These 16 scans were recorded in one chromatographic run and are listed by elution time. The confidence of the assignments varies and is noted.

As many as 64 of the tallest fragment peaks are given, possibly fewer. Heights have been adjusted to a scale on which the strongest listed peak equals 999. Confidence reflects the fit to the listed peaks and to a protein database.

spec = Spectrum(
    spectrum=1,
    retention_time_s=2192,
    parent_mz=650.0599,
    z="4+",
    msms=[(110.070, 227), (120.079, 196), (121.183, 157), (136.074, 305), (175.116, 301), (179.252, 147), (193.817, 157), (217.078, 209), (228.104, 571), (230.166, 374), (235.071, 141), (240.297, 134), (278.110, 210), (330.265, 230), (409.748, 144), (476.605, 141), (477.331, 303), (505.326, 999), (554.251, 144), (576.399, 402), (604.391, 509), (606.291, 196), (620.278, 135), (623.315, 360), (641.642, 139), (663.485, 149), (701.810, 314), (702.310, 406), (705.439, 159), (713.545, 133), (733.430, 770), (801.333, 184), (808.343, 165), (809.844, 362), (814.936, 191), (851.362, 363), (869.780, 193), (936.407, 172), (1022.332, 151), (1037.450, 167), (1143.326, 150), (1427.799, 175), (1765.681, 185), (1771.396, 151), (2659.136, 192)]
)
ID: K[TMT6plex]FVEVM[Oxidation]SEYNATQSDYRER
Match probability: 70%
Alternatives: [TMT6plex]-KFVEVM[Oxidation]SEYNATQSDYRER (prob. 20%)
The fragments leave the site open.
Observed mass: 2596.210 Da
Peak labels, assuming the first: y1+ 175.12, y4+ 623.32, y10++ 620.28, y11++ 701.81, y13++ 809.84, b2+ 505.33, b3+ 604.39, b4+ 733.43, y4-NH3+ 606.29, y6-NH3+ 808.34, y7-NH3+ 936.41, y8-NH3+ 1037.45, y9-H2O++ 554.25, y13-NH3++ 801.33, a1+ 330.27, a2+ 477.33, a3+ 576.40, a4+ 705.44, internal SE 217.08, internal M[Oxidation]S 235.07, internal YN 278.11, Imm-F 120.08, Imm-Y 136.07, intact tag 230.17, y11++ iso1 702.31

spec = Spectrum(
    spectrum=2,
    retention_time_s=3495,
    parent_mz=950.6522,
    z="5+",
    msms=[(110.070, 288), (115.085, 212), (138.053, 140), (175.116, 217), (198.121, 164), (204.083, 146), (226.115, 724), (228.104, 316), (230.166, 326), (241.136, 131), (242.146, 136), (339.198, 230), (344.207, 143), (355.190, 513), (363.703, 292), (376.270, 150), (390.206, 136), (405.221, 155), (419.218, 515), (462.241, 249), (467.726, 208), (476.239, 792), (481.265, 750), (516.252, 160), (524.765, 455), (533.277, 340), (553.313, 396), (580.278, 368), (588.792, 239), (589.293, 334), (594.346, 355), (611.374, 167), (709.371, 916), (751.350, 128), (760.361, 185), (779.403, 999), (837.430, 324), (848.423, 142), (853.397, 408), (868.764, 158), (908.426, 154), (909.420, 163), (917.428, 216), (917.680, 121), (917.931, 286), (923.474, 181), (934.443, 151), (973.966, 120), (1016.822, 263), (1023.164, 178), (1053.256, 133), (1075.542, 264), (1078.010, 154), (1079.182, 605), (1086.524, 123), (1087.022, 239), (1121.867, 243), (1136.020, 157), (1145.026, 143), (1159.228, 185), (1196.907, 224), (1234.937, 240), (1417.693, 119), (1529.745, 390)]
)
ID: [TMT6plex]-NHLDQNPQLQWNTTEPSRTC[Carbamidomethyl]K[TMT6plex]DPIEDINS[Phospho]PEHIQR
Match probability: 90%
Formula: C193[13C]8H317N58[15N]2O69PS
Calculated monoisotopic mass: 4748.2808 Da
Observed mass: 4748.225 Da
Peak labels: y1+ 175.12, y4+ 553.31, y6+ 779.40, y6++ 390.21, b1+ 344.21, b2+ 481.27, b2++ 241.14, b3+ 594.35, b4+ 709.37, b4++ 355.19, b5+ 837.43, b5++ 419.22, b6++ 476.24, b7++ 524.77, b8++ 588.79, y7-H3PO4+ 848.42, y9-H3PO4+ 1075.54, y13-H3PO4+ 1529.75, b6-NH3+ 934.44, b6-NH3++ 467.73, b7-NH3++ 516.25, b8-NH3++ 580.28, internal PQ-CO 198.12, internal PQ 226.12, internal QL 242.15, internal PQL 339.20, Imm-H 110.07, intact tag 230.17, b8++ iso1 589.29

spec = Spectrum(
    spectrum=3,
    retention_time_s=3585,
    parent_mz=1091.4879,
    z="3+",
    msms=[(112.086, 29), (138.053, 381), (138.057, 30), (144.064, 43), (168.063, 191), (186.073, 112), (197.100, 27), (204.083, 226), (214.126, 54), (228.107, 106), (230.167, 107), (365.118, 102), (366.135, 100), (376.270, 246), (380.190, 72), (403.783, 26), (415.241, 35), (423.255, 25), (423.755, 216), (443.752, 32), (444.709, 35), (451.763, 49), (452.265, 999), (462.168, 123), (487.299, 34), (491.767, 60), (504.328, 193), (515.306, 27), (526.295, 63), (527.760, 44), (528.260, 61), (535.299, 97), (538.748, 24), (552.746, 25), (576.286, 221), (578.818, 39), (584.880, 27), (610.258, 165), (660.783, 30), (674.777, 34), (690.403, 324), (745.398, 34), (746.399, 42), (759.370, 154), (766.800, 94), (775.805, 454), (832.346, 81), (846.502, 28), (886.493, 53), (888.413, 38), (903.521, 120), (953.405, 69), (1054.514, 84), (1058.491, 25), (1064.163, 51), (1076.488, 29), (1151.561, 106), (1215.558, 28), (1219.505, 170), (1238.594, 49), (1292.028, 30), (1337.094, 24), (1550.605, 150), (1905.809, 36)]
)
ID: [TMT6plex]-EREDESEDESDILEESPC[Trioxidation]GRWQK[TMT6plex]
Match probability: 90%
Formula: C128[13C]8H212N34[15N]2O55S
Calculated monoisotopic mass: 3271.4829 Da
Observed mass: 3271.442 Da
Peak labels: y1+ 376.27, y2+ 504.33, y3+ 690.40, y4+ 846.50, y4++ 423.76, y5+ 903.52, y5++ 452.27, y6+ 1054.51, y6++ 527.76, y7+ 1151.56, y7++ 576.29, y8+ 1238.59, b2+ 515.31, b4+ 759.37, b4++ 380.19, b5+ 888.41, b5++ 444.71, b7++ 552.75, b8+ 1219.51, b8++ 610.26, b9++ 674.78, b11+ 1550.61, b11++ 775.81, b12++ 832.35, b14+ 1905.81, b14++ 953.41, b20++ 1292.03, y2-NH3+ 487.30, y4-NH3++ 415.24, y5-NH3+ 886.49, y5-NH3++ 443.75, b11-H2O++ 766.80, internal GR 214.13, internal C[Trioxidation]GR 365.12, internal PC[Trioxidation]GR 462.17, internal GRWQ 528.26, Imm-R-NH3 112.09, intact tag 230.17

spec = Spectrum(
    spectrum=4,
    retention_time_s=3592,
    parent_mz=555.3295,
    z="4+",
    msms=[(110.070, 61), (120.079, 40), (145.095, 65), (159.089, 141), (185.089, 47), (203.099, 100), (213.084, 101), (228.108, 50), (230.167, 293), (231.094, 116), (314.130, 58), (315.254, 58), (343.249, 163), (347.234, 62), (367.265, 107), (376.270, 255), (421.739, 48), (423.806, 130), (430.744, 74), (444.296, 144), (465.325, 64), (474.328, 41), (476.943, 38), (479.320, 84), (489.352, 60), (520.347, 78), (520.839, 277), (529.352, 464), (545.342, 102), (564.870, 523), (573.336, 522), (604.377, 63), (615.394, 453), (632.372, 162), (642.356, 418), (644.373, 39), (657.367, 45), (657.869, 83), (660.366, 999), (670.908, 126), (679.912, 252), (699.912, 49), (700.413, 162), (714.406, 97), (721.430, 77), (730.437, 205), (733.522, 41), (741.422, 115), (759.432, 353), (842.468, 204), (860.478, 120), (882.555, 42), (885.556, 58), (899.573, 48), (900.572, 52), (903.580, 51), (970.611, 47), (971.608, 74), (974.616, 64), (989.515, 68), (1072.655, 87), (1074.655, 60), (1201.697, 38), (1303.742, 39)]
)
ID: [TMT6plex]-ITESVTETAQT[Dehydrated]IK[TMT6plex]K[TMT6plex]
Match probability: 85%
Alternatives: none of these (prob. 15%)
Formula: C90[13C]12H175N20[15N]3O30
Calculated monoisotopic mass: 2217.3189 Da
Observed mass: 2217.289 Da
Peak labels: y1+ 376.27, y2+ 733.52, y2++ 367.27, y3++ 423.81, y4++ 465.33, y5++ 529.35, y6++ 564.87, y7++ 615.39, y8++ 679.91, y9++ 730.44, b1+ 343.25, b2+ 444.30, b3+ 573.34, b4+ 660.37, b5+ 759.43, b6+ 860.48, b7+ 989.52, y5-H2O++ 520.35, y5-NH3++ 520.84, y8-H2O++ 670.91, y9-H2O++ 721.43, b4-H2O+ 642.36, b5-H2O+ 741.42, b6-H2O+ 842.47, a1+ 315.25, a3+ 545.34, a4+ 632.37, internal TE-CO 203.10, internal TE-H2O 213.08, internal TE 231.09, intact tag 230.17

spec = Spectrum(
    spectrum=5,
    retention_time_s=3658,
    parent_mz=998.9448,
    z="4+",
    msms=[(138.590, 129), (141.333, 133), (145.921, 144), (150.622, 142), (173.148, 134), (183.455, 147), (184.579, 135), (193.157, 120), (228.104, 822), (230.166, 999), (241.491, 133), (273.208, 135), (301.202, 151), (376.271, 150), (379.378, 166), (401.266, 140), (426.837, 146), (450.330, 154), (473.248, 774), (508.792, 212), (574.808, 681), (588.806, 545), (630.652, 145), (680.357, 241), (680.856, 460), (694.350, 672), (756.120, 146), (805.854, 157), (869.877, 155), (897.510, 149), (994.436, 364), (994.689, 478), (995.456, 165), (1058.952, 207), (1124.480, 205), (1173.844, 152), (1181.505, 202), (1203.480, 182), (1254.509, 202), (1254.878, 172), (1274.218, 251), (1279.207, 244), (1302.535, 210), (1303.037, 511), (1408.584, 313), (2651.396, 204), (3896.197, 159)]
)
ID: [TMT6plex]-AGDWK[TMT6plex]C[Carbamidomethyl]PNPTC[Carbamidomethyl]ENMNFSWRNEC[Carbamidomethyl]NQC[Carbamidomethyl]K[TMT6plex] picked at isotope +2
Match probability: 55%
Alternatives: [TMT6plex]-AGDWK[TMT6plex]C[Carbamidomethyl]PNPTC[Carbamidomethyl]EN[Deamidated]MNFSWRNEC[Carbamidomethyl]NQC[Carbamidomethyl]K[TMT6plex] picked at isotope +1 (prob. 20%); [TMT6plex]-AGDWK[TMT6plex]C[Carbamidomethyl]PN[Deamidated]PTC[Carbamidomethyl]ENMNFSWRNEC[Carbamidomethyl]NQC[Carbamidomethyl]K[TMT6plex] picked at isotope +1 (prob. 10%); none of these (prob. 15%)
Either deamidation, or the instrument picked a heavier isotope.
Observed mass: 3991.750 Da (M+2 peak)
Peak labels, assuming the first: y1+ 376.27, y7+ 1181.51, y10++ 805.85, y14++ 1058.95, y16++ 1203.48, y18++ 1302.54, b1+ 301.20, b3+ 473.25, b5++ 508.79, b6++ 588.81, b8++ 694.35, a1+ 273.21, intact tag 230.17, y18++ iso1 1303.04

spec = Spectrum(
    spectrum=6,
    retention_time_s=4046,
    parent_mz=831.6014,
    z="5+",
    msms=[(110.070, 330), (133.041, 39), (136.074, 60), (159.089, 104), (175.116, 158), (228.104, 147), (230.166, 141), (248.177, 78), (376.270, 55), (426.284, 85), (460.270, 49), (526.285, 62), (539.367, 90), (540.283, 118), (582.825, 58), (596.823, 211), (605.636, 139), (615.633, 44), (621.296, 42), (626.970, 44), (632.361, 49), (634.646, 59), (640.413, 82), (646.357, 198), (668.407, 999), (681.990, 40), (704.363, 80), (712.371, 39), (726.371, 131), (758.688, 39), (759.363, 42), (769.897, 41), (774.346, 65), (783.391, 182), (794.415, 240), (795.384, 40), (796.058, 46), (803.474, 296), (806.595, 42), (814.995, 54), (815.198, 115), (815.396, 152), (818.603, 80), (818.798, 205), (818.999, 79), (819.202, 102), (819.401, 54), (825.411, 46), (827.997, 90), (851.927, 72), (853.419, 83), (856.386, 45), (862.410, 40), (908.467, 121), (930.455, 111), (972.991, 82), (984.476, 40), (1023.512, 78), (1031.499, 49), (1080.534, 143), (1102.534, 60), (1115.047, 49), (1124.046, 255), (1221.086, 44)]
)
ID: [TMT6plex]-MK[TMT6plex]NSC[Carbamidomethyl]IVC[Carbamidomethyl]NM[Oxidation]GHSNTEIDVTSLRTPELTWER picked at isotope +1
Match probability: 98%
Formula: C168[13C]8H288N48[15N]2O57S4
Calculated monoisotopic mass: 4152.0266 Da
Observed mass: 4152.971 Da (M+1 peak)
Peak labels: y1+ 175.12, y5+ 704.36, y7+ 930.46, y8+ 1031.50, y13++ 794.42, y14++ 851.93, y15++ 908.47, y16++ 972.99, y17++ 1023.51, y18++ 1080.53, y19++ 1124.05, y20+++ 795.38, y21++ 1221.09, y30^5 759.36, b4++ 460.27, b5++ 540.28, b6++ 596.82, b7++ 646.36, b8++ 726.37, b9++ 783.39, y6-H2O+ 815.40, y19-H2O++ 1115.05, parent-CH4SO^5 818.60, parent-NH3^5 828.00, Imm-H 110.07, Imm-C(cam) 133.04, Imm-W 159.09, intact tag 230.17, parent-CH4SO^5 iso1 818.80, parent-CH4SO^5 iso2 819.00, parent-CH4SO^5 iso3 819.20

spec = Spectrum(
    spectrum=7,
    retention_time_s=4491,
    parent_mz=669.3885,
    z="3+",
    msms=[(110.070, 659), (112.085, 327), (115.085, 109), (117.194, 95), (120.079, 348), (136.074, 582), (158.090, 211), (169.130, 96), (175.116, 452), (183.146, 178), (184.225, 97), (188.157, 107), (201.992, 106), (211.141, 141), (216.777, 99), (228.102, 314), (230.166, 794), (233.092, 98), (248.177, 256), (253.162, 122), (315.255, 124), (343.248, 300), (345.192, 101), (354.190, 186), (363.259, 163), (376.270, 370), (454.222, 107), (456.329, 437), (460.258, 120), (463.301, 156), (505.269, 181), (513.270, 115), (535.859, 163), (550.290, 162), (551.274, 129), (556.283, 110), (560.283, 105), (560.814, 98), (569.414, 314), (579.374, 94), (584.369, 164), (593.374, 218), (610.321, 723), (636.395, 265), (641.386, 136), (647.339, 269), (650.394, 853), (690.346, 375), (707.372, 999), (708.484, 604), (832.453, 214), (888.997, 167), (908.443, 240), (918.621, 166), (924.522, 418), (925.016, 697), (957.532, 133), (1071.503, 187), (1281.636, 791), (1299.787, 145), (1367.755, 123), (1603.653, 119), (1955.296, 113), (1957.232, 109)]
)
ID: [TMT6plex]-ILIRPLYSNPPLN[Ammonia-loss]GAR
Match probability: 70%
Alternatives: none of these (prob. 30%)
Observed mass: 2005.144 Da
Peak labels: y1+ 175.12, y5+ 513.27, y6+ 610.32, y7+ 707.37, y7++ 354.19, y9+ 908.44, y10+ 1071.50, y12+ 1281.64, y15++ 832.45, b1+ 343.25, b2+ 456.33, b3+ 569.41, b4++ 363.26, b8++ 593.37, b9+ 1299.79, b9++ 650.39, y1-NH3+ 158.09, y7-NH3+ 690.35, b4-NH3+ 708.48, b6-NH3+ 918.62, b8-H2O++ 584.37, b9-H2O++ 641.39, a1+ 315.26, internal PL-CO 183.15, internal PL 211.14, Imm-R-NH3 112.09, Imm-Y 136.07, intact tag 230.17

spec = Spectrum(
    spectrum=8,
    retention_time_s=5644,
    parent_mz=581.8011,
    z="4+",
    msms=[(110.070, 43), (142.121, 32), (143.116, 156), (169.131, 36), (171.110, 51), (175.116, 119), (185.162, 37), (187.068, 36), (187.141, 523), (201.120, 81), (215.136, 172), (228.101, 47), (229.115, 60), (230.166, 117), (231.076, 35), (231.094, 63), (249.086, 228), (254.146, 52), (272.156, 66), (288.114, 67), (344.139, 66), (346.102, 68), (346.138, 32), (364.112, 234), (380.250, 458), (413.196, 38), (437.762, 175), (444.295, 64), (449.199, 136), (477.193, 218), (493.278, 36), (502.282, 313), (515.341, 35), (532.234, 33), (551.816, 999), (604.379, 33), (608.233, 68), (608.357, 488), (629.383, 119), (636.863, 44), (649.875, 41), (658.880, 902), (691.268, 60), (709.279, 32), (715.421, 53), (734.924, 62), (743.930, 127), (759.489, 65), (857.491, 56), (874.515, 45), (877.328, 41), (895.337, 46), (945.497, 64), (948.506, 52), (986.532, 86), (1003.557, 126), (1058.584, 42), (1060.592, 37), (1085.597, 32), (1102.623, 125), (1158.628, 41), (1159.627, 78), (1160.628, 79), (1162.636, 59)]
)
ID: M[Oxidation]TDIMTEGITIVEDINK[TMT6plex]R
Match probability: 99%
Formula: C95[13C]4H171N24[15N]O34S2
Calculated monoisotopic mass: 2323.1966 Da
Observed mass: 2323.175 Da
Peak labels: y1+ 175.12, y4+ 759.49, y4++ 380.25, y5+ 874.52, y5++ 437.76, y6+ 1003.56, y6++ 502.28, y7+ 1102.62, y7++ 551.82, y8++ 608.36, y9++ 658.88, y10++ 715.42, y11++ 743.93, b2+ 249.09, b3+ 364.11, b4+ 477.19, b5+ 608.23, b6+ 709.28, b8+ 895.34, y2-NH3+ 515.34, y3-NH3+ 629.38, y5-NH3+ 857.49, y6-NH3+ 986.53, y6-H2O++ 493.28, y7-NH3+ 1085.60, y9-H2O++ 649.88, y11-H2O++ 734.92, b2-H2O+ 231.08, b3-H2O+ 346.10, b4-CH4SO+ 413.20, b6-H2O+ 691.27, b8-H2O+ 877.33, a4+ 449.20, internal GI-CO 143.12, internal GI 171.11, internal EG 187.07, internal IT-CO 187.14, internal DI-CO 201.12, internal IT 215.14, internal DI 229.12, internal TE 231.09, internal GIT-H2O 254.15, internal GIT 272.16, internal TEG 288.11, internal VED 344.14, intact tag 230.17

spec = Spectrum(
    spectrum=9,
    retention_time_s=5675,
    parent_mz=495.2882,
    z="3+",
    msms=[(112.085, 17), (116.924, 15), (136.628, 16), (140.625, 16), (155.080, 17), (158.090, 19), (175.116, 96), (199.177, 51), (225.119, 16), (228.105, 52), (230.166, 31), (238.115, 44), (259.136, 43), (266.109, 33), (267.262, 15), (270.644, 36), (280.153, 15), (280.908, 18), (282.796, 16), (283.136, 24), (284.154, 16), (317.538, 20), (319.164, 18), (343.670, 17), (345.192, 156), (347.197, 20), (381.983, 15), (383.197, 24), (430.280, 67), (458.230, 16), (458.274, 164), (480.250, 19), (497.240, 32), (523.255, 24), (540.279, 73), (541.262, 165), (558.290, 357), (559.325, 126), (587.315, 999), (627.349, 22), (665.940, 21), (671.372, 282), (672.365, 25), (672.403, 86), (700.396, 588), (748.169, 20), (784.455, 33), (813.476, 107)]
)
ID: [TMT6plex]-DLELLIQT[Dehydrated]ATR
Match probability: 85%
Alternatives: none of these (prob. 15%)
Formula: C63[13C]4H115N16[15N]O20
Calculated monoisotopic mass: 1482.8609 Da
Observed mass: 1482.843 Da
Peak labels: y1+ 175.12, y3+ 347.20, y5+ 558.29, y6+ 671.37, y7+ 784.46, b1+ 345.19, b2+ 458.27, b3+ 587.32, b4+ 700.40, b5+ 813.48, y1-NH3+ 158.09, y2-NH3+ 259.14, y5-H2O+ 540.28, y5-NH3+ 541.26, y5-H2O++ 270.64, a2+ 430.28, a3+ 559.33, a4+ 672.40, internal T[Dehydrated]A 155.08, internal QT[Dehydrated]A 283.14, Imm-R-NH3 112.09, intact tag 230.17

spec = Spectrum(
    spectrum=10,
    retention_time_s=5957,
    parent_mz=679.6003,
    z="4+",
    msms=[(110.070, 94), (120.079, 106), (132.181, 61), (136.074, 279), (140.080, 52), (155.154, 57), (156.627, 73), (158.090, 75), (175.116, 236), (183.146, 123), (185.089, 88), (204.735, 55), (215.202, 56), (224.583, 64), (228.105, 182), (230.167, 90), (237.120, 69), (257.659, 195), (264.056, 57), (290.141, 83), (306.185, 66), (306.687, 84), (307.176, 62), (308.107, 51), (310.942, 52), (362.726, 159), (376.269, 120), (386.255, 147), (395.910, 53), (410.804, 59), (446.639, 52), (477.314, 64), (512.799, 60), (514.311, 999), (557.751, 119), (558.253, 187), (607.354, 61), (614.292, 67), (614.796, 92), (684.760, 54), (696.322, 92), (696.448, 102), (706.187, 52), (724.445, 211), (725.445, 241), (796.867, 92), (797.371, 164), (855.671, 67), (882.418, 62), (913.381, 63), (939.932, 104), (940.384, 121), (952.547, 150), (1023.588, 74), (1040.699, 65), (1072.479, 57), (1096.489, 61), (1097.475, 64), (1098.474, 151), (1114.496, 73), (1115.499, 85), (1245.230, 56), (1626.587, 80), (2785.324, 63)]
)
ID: [TMT6plex]-GVQPLLDAVTTYLPSPEEREDR picked at isotope +1
Match probability: 35%
Alternatives: none of these (prob. 65%)
Observed mass: 2714.372 Da (M+1 peak)
Peak labels: y1+ 175.12, y2+ 290.14, y9+ 1114.50, y9++ 557.75, y10++ 614.29, y13++ 796.87, b2+ 386.26, b3+ 514.31, b5+ 724.45, b7+ 952.55, b8+ 1023.59, y1-NH3+ 158.09, y4-NH3+ 558.25, y7-NH3+ 913.38, y9-H2O+ 1096.49, y9-NH3+ 1097.48, a5+ 696.45, internal PS 185.09, internal PSPEER 696.32, Imm-Y 136.07, intact tag 230.17, y10++ iso1 614.80, b5+ iso1 725.45, y13++ iso1 797.37, y9-NH3+ iso1 1098.47, y9+ iso1 1115.50

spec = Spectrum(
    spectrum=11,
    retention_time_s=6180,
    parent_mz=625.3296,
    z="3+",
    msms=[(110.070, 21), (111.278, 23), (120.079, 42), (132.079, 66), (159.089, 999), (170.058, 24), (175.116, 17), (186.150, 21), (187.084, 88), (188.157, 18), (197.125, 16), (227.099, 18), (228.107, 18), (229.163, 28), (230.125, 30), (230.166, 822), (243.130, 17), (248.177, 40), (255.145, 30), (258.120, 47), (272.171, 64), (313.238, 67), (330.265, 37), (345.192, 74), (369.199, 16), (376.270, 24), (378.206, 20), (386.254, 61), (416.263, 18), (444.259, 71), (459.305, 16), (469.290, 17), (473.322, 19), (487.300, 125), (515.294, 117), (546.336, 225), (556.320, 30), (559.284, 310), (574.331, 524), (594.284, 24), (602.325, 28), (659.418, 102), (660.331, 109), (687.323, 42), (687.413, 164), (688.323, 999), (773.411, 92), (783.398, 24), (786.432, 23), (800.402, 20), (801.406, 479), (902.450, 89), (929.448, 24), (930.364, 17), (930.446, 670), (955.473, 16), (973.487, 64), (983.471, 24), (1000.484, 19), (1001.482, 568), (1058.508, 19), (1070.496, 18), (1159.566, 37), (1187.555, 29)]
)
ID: [TMT6plex]-DVDEIEAWISE[Dehydrated]K[TMT6plex]
Match probability: 90%
Formula: C79[13C]8H134N16[15N]2O27
Calculated monoisotopic mass: 1872.9875 Da
Observed mass: 1872.967 Da
Peak labels: y1+ 376.27, y2+ 487.30, y3+ 574.33, y4+ 687.41, b1+ 345.19, b2+ 444.26, b3+ 559.28, b4+ 688.32, b5+ 801.41, b6+ 930.45, b7+ 1001.48, b8+ 1187.56, y2-H2O+ 469.29, y3-H2O+ 556.32, b5-H2O+ 783.40, b7-H2O+ 983.47, a2+ 416.26, a4+ 660.33, a5+ 773.41, a6+ 902.45, a7+ 973.49, a8+ 1159.57, internal AW-CO 230.13, internal EI 243.13, internal AW 258.12, Imm-W 159.09, intact tag 230.17

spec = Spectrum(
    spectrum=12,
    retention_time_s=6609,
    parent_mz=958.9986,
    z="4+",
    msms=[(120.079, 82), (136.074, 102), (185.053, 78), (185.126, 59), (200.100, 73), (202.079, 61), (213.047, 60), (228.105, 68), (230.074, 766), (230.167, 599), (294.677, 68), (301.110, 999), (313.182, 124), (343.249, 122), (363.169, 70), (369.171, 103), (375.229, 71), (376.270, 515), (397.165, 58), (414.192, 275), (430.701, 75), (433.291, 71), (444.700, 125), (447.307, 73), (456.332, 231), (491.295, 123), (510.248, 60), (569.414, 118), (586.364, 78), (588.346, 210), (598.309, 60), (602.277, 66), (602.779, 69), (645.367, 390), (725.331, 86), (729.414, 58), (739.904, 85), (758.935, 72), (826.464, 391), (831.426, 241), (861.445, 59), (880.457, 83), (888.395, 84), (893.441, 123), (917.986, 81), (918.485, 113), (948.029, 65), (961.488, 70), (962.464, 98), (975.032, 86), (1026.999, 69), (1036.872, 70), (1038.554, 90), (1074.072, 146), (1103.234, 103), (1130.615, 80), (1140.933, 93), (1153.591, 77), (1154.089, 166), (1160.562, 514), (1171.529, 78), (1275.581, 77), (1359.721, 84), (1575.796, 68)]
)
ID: DNALLAQLIQDK[TMT6plex]LDAYK[TMT6plex]ADDPTMGEGPDK[TMT6plex]
Match probability: 90%
Formula: C159[13C]12H277N38[15N]3O55S
Calculated monoisotopic mass: 3832.0173 Da
Observed mass: 3831.965 Da
Peak labels: y1+ 376.27, y2+ 491.30, y3+ 588.35, y3++ 294.68, y4+ 645.37, y6+ 831.43, y7+ 962.46, y9+ 1160.56, y10+ 1275.58, y15++ 1027.00, b2+ 230.07, b3+ 301.11, b4+ 414.19, b6+ 598.31, b2-NH3+ 213.05, b4-NH3+ 397.17, b5-NH3+ 510.25, a2+ 202.08, internal AL 185.13, internal AQ 200.10, internal LAQ 313.18, internal DK[TMT6plex]L 586.36, Imm-Y 136.07, intact tag 230.17

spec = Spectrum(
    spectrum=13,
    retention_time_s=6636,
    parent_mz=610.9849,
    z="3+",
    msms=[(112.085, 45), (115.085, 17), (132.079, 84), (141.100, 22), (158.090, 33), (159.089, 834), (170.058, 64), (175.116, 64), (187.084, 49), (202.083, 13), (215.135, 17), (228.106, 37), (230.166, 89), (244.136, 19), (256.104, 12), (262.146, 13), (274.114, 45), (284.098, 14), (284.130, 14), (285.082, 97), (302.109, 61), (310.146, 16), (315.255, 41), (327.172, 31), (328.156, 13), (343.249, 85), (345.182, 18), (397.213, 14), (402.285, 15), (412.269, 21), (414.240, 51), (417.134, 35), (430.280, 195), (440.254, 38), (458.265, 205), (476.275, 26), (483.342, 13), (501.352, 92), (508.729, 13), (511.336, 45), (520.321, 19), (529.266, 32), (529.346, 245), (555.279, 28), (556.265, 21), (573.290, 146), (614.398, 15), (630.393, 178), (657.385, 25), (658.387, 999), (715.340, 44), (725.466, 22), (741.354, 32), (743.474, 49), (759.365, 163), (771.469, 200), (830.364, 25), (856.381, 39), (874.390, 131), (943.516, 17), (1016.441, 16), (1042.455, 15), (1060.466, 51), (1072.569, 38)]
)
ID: unidentified
Observed mass: 1829.933 Da

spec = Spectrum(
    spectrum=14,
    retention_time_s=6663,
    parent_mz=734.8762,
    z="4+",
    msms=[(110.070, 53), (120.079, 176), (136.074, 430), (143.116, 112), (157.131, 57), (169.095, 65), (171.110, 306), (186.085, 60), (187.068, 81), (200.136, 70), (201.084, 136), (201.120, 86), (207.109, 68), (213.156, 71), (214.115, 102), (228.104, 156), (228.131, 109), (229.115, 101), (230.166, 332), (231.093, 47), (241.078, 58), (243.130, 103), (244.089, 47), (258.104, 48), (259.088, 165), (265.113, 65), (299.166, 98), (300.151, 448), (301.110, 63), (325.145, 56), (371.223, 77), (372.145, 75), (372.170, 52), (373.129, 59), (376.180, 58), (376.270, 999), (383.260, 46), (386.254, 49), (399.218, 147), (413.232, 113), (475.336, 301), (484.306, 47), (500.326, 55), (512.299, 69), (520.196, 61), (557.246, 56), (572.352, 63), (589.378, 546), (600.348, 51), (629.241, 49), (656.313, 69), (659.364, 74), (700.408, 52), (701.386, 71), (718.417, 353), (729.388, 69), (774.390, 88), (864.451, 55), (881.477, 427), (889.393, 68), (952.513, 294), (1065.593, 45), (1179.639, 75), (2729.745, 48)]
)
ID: VAEVLFDAADANAIEEVNLAYENVK[TMT6plex]
Match probability: 99%
Formula: C128[13C]4H207N30[15N]O44
Calculated monoisotopic mass: 2935.5018 Da
Observed mass: 2935.476 Da
Peak labels: y1+ 376.27, y2+ 475.34, y3+ 589.38, y4+ 718.42, y5+ 881.48, y6+ 952.51, y7+ 1065.59, y8+ 1179.64, b2+ 171.11, b3+ 300.15, b4+ 399.22, b5+ 512.30, b6+ 659.36, b7+ 774.39, y3-NH3+ 572.35, y4-H2O+ 700.41, y4-NH3+ 701.39, y5-NH3+ 864.45, a2+ 143.12, a4+ 371.22, a5+ 484.31, internal AN 186.09, internal DA 187.07, internal NL-CO 200.14, internal AE 201.08, internal EV-CO 201.12, internal VL 213.16, internal VN 214.12, internal NL 228.13, internal EV 229.12, internal EE-CO 231.09, internal EE-H2O 241.08, internal IE 243.13, internal EN 244.09, internal DAA 258.10, internal EE 259.09, internal NAI 299.17, internal DAN 301.11, internal ADAN 372.15, internal IEE 372.17, internal DAAD 373.13, internal LFD 376.18, internal AEVL 413.23, Imm-F 120.08, Imm-Y 136.07, intact tag 230.17

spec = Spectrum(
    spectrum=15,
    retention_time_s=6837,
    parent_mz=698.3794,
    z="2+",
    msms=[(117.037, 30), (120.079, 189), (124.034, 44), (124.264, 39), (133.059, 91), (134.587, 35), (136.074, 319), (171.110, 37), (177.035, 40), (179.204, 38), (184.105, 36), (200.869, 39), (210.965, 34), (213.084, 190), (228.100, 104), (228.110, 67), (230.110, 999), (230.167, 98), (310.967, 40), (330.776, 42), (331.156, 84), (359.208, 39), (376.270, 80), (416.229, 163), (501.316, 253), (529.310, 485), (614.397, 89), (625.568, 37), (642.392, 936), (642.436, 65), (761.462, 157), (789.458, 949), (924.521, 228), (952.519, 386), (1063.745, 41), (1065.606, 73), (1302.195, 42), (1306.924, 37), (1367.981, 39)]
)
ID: [TMT6plex]-EGILFYITPN
Match probability: 99%
Formula: C64[13C]4H103N12[15N]O18
Calculated monoisotopic mass: 1394.7649 Da
Observed mass: 1394.744 Da
Peak labels: y1+ 133.06, y2+ 230.11, y3+ 331.16, b1+ 359.21, b2+ 416.23, b3+ 529.31, b4+ 642.39, b5+ 789.46, b6+ 952.52, b7+ 1065.61, y2-NH3+ 213.08, a3+ 501.32, a4+ 614.40, a5+ 761.46, a6+ 924.52, internal GI 171.11, Imm-F 120.08, Imm-Y 136.07, intact tag 230.17

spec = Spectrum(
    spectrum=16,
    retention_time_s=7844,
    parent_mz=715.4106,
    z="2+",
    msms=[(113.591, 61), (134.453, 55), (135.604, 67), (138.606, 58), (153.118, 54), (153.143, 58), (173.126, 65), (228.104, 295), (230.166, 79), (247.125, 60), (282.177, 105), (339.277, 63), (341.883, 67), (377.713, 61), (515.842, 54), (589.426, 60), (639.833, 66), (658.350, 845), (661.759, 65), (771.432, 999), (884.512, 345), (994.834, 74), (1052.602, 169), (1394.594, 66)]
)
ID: unassigned
Observed mass: 1428.807 Da

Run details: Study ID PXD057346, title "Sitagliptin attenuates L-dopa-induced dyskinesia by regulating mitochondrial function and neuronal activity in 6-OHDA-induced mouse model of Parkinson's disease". In terms of species, the sample is from Mus musculus. Experimental condition: run type: fraction series; material: striatum; mixed conditions: vehicle + L-dopa and sitagliptin + L-dopa; fraction: fraction 09. Cleavage enzyme: trypsin. Mass spectrometer Orbitrap Exploris 240, fragmentation HCD.